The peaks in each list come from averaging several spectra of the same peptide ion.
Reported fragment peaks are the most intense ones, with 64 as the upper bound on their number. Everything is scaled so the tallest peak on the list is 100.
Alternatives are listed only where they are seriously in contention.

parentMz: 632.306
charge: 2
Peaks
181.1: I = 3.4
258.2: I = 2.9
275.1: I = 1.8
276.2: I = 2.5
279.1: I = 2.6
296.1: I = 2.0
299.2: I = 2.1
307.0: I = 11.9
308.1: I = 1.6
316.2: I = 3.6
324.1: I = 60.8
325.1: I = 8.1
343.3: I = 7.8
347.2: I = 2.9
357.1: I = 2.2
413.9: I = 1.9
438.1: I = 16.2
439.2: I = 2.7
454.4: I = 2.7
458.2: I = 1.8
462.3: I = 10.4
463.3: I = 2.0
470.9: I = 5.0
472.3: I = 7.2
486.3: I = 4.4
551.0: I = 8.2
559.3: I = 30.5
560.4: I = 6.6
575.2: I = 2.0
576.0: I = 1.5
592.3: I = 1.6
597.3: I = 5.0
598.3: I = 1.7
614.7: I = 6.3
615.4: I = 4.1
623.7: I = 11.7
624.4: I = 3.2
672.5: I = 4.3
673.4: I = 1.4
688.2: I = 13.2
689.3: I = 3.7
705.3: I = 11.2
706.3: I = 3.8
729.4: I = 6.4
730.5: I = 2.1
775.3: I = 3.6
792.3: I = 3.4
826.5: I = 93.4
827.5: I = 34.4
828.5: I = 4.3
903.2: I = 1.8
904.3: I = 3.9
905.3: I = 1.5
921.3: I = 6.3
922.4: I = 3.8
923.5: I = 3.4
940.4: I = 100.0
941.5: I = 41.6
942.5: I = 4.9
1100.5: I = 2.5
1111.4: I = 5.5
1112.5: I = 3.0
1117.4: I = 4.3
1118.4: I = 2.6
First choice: YC[Carbamidomethyl]NPGISEPVK
Conf.: very strong, 99%
Mods: carbamidomethylation on C2
Calculated mass: 1262.5965 Da
Backbone bonds with an ion: 9 of 10
Source protein: Mucin-5B (MUC5B, Q98UI9)
Stretches of unproven order: P9-V10
Ions assigned: [(343.3, "y(3)"), (472.3, "y(4)"), (559.3, "y(5)"), (672.5, "y(6)"), (729.4, "y(7)"), (826.5, "y(8)"), (940.4, "y(9)"), (470.9, "y(9)^2"), (551.0, "y(10)^2"), (324.1, "b(2)"), (438.1, "b(3)"), (592.3, "b(5)"), (705.3, "b(6)"), (792.3, "b(7)"), (921.3, "b(8)"), (1117.4, "b(10)"), (307.0, "b(2)-NH3"), (575.2, "b(5)-NH3"), (688.2, "b(6)-NH3"), (775.3, "b(7)-NH3"), (904.3, "b(8)-NH3"), (296.1, "a(2)"), (439.2, "b(3) 13C"), (560.4, "y(5) 13C"), (673.4, "y(6) 13C"), (689.3, "b(6)-NH3 13C"), (706.3, "b(6) 13C"), (730.5, "y(7) 13C"), (827.5, "y(8) 13C"), (905.3, "b(8)-NH3 13C"), (941.5, "y(9) 13C"), (1118.4, "b(10) 13C")]

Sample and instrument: Sampled organism(s): Gallus gallus. How were the ions fragmented? By CID. Fragment m/z values are accurate only to about 0.5.